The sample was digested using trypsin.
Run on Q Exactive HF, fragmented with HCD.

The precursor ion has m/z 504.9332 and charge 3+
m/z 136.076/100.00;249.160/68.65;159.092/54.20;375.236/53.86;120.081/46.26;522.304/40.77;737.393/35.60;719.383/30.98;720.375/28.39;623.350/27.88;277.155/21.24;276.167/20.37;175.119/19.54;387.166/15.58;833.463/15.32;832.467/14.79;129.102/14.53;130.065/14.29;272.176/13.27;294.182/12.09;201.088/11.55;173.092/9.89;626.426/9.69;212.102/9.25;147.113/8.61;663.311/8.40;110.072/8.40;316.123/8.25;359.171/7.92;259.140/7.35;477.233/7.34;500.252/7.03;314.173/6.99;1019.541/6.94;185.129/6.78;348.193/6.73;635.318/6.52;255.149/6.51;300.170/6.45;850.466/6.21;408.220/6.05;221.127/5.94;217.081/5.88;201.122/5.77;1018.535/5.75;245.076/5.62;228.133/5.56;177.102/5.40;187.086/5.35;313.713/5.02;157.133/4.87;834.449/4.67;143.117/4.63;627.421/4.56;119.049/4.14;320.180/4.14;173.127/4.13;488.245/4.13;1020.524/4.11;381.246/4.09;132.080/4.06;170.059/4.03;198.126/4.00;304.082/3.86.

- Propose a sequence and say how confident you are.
  YLAEWLNTFVTR
Confidence: secure

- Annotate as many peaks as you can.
  imm(Y) = 136.076, a2 = 249.160, imm(W) = 159.092, y3 = 375.236, imm(F) = 120.081, y4 = 522.304, y6 = 737.393, y6-H2O = 719.383, y6-NH3 = 720.375, y5 = 623.350, b2 = 277.155, y2 = 276.167, y1 = 175.119, int. AEW = 387.166, y7-H2O 13C = 833.463, y7-H2O = 832.467, int. WL-CO = 272.176, int. AE = 201.088, int. AE-CO = 173.092, b5 = 663.311, b2-H2O = 259.140, b4 = 477.233, int. LAEW = 500.252, int. LAE = 314.173, y8-NH3 = 1019.541, int. LA = 185.129, b3 = 348.193, a5 = 635.318, int. WL = 300.170, int. VT = 201.122, y8-H2O = 1018.535, int. LN = 228.133, int. LA-CO = 157.133, int. VT-CO = 173.127

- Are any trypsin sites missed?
  No missed sites.

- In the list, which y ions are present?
  y1, y2, y3, y4, y5 and y6.

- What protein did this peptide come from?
  Carboxypeptidase C (Cathepsin A) (SAMN05192545_1597, A0ABY0UEH8, Maribacter dokdonensis), residues 169 to 180; it is shared, with other genes numbering 3.

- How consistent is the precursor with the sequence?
  From the calculated m/z, 504.9330, an error of +0.3 ppm follows.